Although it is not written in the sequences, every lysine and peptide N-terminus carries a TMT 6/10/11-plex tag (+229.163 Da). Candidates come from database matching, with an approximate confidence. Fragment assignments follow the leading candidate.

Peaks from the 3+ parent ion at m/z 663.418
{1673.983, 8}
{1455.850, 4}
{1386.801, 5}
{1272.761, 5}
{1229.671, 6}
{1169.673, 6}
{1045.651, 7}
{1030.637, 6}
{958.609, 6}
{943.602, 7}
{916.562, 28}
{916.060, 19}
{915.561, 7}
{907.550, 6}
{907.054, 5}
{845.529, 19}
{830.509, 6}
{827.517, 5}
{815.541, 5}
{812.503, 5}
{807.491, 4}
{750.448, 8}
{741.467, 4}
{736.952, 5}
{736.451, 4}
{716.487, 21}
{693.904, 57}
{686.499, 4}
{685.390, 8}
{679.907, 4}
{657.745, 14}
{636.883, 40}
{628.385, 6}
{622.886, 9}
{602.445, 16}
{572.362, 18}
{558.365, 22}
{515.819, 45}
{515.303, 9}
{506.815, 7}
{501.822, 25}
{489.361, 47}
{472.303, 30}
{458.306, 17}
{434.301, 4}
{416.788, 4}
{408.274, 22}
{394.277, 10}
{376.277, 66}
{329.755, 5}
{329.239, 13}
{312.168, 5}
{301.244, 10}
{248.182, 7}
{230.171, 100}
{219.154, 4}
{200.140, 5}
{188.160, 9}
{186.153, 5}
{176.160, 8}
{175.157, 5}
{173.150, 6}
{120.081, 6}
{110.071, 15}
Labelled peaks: y(1) at 376.277, y(2) at 489.361, y(3) at 602.445, y(4) at 716.487, y(5) at 845.529, y(6) at 958.609, y(7) at 1045.651, y(10) 2+ at 830.509, b(1) at 329.239, b(2) at 686.499, b(3) at 815.541, b(3) 2+ at 408.274, b(4) at 943.602, b(4) 2+ at 472.303, b(5) at 1030.637, b(5) 2+ at 515.819, b(6) 2+ at 572.362, b(7) at 1272.761, b(7) 2+ at 636.883, b(8) at 1386.801, b(8) 2+ at 693.904, b(9) 2+ at 750.448, y(5)-H2O at 827.517, b(5)-H2O 2+ at 506.815, b(8)-NH3 2+ at 685.390, a(1) at 301.244, parent-NH3 3+ at 657.745, intact tag at 230.171
Candidates:
1) VKEQSLENLIK (prob. 99%)
PTMs: only the fixed ones
Precursor neutral mass: 1987.232 Da

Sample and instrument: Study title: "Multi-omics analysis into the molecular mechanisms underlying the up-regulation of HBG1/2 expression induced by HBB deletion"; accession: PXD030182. Taxonomy: Homo sapiens. Experimental condition: strain: HUDEP2; material: cells; mixed conditions: wild type and HBB knockout. Enzyme: trypsin. Mass spectrometer: LTQ Orbitrap. Fragmentation method: HCD.